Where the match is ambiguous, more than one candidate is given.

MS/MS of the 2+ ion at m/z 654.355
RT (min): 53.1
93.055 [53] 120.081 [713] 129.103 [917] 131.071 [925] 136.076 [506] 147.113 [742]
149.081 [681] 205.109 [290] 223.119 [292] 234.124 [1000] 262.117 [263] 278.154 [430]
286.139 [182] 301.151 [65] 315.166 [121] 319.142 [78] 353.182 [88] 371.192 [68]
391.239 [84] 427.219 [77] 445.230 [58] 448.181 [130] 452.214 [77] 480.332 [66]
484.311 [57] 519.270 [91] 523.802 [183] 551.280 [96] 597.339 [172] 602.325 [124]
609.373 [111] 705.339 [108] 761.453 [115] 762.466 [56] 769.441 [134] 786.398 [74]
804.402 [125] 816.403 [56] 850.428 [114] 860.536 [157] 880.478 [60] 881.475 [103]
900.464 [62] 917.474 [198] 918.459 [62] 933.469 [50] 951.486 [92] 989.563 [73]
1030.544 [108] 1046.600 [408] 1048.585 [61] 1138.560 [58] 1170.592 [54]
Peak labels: y1 147.11 | y2 278.15 | y3 391.24 | y6 761.45 | y7 860.54 | y8 989.56 | y9 1046.60 | y9++ 523.80 | y10++ 597.34 | b2 262.12 | b3 319.14 | b4 448.18 | b7 804.40 | b8 917.47 | b9 1030.54 | y1-H2O 129.10 | b8-NH3 900.46 | a2 234.12 | GEV internal 286.14 | KELI internal 484.31 | immonium F 120.08
Interpretation: NFGEVKELIMK
ID confidence: secure, 99%
Mods: none
Formula: C59H98N14O17S
Monoisotopic mass: 1306.6955 Da
Share of listed intensity explained: 56%
Bond coverage: 9 of 10
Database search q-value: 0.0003
Protein's organism: Plasmodium falciparum

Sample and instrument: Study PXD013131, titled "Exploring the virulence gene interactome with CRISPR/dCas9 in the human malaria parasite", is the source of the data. The sample was prepared from Plasmodium falciparum 3D7. Conditions of this sample: strain: 3D7. Cleavage enzyme: trypsin. Spectra were recorded on Q Exactive HF-X using HCD fragmentation.